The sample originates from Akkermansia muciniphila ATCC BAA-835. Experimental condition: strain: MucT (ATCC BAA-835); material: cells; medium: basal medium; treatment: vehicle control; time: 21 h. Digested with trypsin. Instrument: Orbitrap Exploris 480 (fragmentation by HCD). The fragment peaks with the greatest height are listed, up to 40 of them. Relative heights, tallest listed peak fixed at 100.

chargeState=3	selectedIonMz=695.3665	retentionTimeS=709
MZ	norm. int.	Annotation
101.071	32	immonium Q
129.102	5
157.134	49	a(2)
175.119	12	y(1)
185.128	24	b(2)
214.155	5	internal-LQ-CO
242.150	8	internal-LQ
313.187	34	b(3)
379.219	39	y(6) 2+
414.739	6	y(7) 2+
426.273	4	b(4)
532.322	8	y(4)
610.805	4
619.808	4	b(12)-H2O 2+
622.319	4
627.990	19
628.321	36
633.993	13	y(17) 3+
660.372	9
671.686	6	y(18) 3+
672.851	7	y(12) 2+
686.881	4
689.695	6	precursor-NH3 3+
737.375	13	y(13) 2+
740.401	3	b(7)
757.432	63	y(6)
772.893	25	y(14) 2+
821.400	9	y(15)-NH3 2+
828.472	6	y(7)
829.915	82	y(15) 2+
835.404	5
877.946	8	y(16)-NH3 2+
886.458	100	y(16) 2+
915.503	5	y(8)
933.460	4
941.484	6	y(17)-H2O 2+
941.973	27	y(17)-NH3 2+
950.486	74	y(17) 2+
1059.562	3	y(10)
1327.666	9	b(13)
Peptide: ALQLNAEREGSSAPQTQKR (99%)
PTMs: none
Molecular formula: C85H146N30O31
Calculated monoisotopic mass: 2083.0770 Da
Precursor error: +0.3 ppm
Matched intensity: 89%
Organism: Akkermansia muciniphila
Observed mass: 2083.078 Da
Residues whose order the peaks leave open: R8-E9, G10-S11, P14-Q15, T16-K18